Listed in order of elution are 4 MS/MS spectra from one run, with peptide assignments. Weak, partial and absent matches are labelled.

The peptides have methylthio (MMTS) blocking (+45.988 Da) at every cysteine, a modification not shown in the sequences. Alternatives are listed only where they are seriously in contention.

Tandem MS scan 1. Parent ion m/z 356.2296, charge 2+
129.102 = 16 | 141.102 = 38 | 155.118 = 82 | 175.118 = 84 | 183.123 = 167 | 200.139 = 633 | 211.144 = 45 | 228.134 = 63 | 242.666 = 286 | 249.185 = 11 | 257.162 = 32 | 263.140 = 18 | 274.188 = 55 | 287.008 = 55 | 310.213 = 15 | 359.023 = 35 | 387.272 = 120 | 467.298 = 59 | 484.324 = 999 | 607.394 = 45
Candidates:
1. GGIPVLR (0.50)
Fragment matches: y4+ (484.324); a3+ (200.139); y4++ (242.666); y3+ (387.272); y1+ (175.118); b3+ (228.134); y4-NH3+ (467.298); internal-IP (211.144); internal-IPV (310.213)

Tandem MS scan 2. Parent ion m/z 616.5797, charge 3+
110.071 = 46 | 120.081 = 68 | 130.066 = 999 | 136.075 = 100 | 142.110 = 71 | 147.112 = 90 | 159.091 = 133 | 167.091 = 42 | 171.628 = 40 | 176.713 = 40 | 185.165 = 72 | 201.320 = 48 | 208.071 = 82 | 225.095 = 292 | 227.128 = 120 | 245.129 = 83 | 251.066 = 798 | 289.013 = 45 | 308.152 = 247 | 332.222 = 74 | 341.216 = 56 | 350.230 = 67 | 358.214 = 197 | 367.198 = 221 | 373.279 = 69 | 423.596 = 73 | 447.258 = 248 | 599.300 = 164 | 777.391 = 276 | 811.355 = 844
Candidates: not identified

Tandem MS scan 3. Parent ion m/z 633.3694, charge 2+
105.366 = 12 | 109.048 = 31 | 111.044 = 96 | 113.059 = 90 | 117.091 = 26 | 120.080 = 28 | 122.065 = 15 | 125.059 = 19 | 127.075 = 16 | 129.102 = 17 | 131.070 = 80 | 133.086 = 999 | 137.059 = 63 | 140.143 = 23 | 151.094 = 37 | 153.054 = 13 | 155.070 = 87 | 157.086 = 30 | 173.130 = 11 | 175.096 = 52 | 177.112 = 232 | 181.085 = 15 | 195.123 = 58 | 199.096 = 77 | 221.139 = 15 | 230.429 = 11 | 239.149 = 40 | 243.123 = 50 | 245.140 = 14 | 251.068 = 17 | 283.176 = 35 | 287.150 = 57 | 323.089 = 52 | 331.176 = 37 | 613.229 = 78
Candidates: no confident match

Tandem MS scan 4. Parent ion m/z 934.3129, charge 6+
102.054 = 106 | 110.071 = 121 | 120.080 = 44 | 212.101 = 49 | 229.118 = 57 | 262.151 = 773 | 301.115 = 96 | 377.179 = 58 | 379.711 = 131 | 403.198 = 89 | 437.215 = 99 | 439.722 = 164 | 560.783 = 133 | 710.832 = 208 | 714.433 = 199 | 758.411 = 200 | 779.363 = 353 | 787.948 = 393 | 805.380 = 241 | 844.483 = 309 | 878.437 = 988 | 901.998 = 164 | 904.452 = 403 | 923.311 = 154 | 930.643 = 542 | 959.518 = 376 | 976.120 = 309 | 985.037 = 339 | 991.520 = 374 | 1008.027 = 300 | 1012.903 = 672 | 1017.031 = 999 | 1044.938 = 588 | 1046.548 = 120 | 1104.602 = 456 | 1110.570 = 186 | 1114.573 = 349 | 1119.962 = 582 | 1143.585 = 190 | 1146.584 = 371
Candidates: no peptide assigned

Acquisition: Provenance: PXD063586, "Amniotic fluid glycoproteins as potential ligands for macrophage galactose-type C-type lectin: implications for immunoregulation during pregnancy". The sample was taken from Homo sapiens. The study tests whether human amniotic fluid glycoproteins bind the macrophage galactose-type C-type lectin (MGL, CLEC10A), a possible immunoregulatory route during pregnancy. Amniotic fluid proteins were isolated by MGL pull-down and by the GalNAc-binding lectins WFL and VVL, and identified by LC-MS/MS. MGL-isolated proteins were also separated by gel into fractions. Sample details: material: amniotic fluid. Proteolysis was carried out with trypsin. What were the spectra measured on? Orbitrap Exploris 480.